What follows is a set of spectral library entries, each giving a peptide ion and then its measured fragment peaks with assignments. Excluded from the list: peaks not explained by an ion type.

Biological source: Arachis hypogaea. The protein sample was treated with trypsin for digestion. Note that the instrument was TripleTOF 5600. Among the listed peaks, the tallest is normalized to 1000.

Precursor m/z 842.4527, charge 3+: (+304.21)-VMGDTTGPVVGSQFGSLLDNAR
175.122: 370 <y1>
360.199: 629 <y3>
376.284: 201 <a1>
404.283: 639 <b1>
475.227: 324 <y4>
535.329: 200 <b2>
701.394: 220 <y6>
707.362: 297 <b4>
788.426: 245 <y7>
845.443: 411 <y8>
909.452: 253 <b6>
966.474: 1000 <b7>
967.490: 306 <y19++>
992.506: 407 <y9>
1162.598: 244 <b9>
1207.608: 218 <y11>
1363.705: 199 <y13>
Certainty: 99%